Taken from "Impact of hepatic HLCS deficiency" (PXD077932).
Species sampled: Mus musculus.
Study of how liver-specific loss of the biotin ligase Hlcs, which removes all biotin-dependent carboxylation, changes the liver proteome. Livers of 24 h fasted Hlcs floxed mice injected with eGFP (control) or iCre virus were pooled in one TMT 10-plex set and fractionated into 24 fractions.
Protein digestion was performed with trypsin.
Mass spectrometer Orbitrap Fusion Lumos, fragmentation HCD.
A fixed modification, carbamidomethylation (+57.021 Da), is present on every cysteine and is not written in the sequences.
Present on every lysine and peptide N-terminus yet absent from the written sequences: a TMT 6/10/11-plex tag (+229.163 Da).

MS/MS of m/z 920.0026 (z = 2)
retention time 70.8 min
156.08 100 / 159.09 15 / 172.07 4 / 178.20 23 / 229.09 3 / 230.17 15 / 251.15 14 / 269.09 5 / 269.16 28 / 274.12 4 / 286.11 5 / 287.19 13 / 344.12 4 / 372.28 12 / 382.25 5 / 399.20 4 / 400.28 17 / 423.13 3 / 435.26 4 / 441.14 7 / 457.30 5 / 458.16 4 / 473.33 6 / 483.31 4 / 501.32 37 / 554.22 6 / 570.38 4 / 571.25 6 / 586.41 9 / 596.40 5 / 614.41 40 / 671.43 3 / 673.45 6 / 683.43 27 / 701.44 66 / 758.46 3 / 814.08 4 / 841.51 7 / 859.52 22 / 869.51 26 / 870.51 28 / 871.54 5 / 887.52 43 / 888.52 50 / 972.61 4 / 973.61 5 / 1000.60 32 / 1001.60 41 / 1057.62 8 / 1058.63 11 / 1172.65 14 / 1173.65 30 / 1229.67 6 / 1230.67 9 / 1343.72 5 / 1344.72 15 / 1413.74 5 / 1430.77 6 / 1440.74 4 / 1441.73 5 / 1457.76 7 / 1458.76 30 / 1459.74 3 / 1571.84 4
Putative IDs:
* GLTLSWIGDGNNILH	secure
Chemical formula: C80[13C]4H132N21[15N]O24; Monoisotopic mass: 1837.9889 Da; Backbone bonds with an ion: 14 of 14; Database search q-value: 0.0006; Taxon: Mus musculus
Marked peaks: 156.08 is y1 | 701.44 is b5 | 887.52 is b6 | 614.41 is b4 | 501.32 is b3 | 1000.60 is b7 | 870.51 is b6-H2O isotope | 269.16 is y2 | 683.43 is b5-H2O | 869.51 is b6-H2O | 859.52 is a6 | 400.28 is b2 | 230.17 is whole tag | 159.09 is immonium W | 1172.65 is b9 | 251.15 is y2-H2O | 287.19 is b1 | 372.28 is a2 | 586.41 is a4 | 1057.62 is b8 | 1457.76 is b12 | 673.45 is a5 | 473.33 is a3 | 1229.67 is b10 | 596.40 is b4-H2O | 1343.72 is b11 | 382.25 is y3 | 286.11 is int GNN | 1440.74 is b12-NH3 | 483.31 is b3-H2O | 972.61 is a7 | 172.07 is int GN | 399.20 is int GNNI | 274.12 is int SW | 344.12 is int GDGN | 229.09 is int NN